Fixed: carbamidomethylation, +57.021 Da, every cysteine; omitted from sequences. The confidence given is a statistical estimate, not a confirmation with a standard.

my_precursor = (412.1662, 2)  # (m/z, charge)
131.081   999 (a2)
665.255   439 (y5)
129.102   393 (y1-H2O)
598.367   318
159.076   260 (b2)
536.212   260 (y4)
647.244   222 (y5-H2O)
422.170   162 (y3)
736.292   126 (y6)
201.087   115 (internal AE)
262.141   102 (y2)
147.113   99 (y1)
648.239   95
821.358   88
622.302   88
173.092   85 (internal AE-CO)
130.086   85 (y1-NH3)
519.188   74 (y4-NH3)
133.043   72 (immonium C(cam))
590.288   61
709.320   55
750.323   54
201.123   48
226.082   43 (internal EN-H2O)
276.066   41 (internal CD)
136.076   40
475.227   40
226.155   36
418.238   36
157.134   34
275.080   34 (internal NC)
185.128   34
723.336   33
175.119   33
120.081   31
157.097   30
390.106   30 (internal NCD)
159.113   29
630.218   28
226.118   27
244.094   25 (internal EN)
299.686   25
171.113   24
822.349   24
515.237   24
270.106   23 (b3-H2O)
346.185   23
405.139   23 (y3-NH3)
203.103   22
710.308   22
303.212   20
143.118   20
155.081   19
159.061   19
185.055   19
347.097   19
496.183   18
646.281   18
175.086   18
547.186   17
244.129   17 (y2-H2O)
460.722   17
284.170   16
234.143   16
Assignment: SAENCDK (high, 99%)
Molecular formula: C30H50N10O15S | Monoisotopic mass: 822.3178 Da | Mass error: +0.1 ppm | Intensity explained: 69% | Cleavages seen: 6 of 6 | Source protein: Albumin (ALB, P02768) | Protein's organism: Homo sapiens | Observed mass: 822.318 Da | Order not shown by the fragments: none

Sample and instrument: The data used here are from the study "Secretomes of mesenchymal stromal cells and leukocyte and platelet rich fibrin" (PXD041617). The biological source of the sample is Homo sapiens. Sample conditions: material: L-PRF conditioned medium; extract: conditioned medium, 3 kDa ultrafiltration. Digest: trypsin. Which instrument and fragmentation? LTQ Orbitrap Elite and HCD.